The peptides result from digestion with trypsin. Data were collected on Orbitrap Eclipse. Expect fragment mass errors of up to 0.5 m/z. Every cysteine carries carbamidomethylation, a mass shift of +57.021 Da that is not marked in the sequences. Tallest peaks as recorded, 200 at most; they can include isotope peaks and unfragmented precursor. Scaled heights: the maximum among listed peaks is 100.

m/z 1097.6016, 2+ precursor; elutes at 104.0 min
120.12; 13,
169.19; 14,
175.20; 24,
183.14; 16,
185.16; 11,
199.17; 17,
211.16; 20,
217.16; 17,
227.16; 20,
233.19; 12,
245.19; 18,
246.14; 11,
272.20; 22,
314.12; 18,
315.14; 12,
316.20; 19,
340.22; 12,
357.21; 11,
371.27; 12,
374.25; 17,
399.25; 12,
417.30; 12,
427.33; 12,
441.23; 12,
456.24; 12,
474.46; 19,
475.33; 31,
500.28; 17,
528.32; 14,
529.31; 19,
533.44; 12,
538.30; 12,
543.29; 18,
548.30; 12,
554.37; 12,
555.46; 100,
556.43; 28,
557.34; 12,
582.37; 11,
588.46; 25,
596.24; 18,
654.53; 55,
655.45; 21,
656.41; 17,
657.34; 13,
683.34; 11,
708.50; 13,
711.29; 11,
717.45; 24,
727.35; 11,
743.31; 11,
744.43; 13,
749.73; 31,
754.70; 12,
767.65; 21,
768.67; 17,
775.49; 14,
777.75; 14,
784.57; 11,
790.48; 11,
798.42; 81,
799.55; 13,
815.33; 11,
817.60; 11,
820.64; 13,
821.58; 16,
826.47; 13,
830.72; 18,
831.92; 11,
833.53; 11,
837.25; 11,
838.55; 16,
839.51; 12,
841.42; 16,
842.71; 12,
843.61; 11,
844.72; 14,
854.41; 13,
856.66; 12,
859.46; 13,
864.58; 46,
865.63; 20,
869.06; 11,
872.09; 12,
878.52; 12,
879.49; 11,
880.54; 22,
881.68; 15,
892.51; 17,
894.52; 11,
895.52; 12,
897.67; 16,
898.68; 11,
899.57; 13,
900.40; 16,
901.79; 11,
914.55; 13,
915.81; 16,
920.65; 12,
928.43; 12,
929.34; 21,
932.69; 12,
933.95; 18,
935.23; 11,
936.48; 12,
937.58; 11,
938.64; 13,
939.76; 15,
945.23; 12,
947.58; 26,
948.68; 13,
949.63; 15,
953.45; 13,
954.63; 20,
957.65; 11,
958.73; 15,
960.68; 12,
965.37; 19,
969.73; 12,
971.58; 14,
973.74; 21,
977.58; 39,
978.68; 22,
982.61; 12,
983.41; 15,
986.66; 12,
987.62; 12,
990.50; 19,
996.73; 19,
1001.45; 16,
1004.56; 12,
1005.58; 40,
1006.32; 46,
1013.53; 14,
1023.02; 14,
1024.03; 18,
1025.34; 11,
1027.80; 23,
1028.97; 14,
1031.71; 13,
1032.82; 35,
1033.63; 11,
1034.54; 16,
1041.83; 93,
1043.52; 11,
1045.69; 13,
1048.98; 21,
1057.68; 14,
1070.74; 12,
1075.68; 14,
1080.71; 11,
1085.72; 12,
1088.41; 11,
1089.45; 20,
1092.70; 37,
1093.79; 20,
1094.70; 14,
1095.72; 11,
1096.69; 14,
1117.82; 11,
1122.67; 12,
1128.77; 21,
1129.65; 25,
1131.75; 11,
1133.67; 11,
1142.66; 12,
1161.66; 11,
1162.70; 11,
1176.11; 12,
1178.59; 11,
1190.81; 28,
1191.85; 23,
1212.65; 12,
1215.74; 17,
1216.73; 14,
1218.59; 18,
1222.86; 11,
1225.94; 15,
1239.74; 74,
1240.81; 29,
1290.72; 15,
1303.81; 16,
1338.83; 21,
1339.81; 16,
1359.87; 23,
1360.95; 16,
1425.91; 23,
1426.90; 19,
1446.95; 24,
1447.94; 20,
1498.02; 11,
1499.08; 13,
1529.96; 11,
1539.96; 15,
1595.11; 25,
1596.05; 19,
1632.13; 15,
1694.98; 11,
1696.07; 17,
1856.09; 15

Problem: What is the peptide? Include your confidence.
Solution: LAPFATM[+15.9949]SGSSTFLIVPLAVR
How sure: 99%
Other candidates: -

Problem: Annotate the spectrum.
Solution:
120.12 → F immonium
175.20 → y1
185.16 → b2
500.28 → b5
555.46 → y5
556.43 → y5 13C
654.53 → y6
655.45 → y6 13C
749.73 → y7-H2O
767.65 → y7
864.58 → a9
892.51 → b9
1005.58 → y19++
1027.80 → y9
1028.97 → y9 13C
1128.77 → y10
1215.74 → y11
1216.73 → y11 13C
1359.87 → y13
1360.95 → y13 13C
1446.95 → y14
1447.94 → y14 13C
1694.98 → y16

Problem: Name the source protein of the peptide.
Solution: Tetratricopeptide repeat-containing protein (TGME49_287480, S8GH21), residues 2645 to 2665.

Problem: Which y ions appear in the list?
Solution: y1, y5, y6, y7, y9, y10, y11, y13, y14, y16 and y19.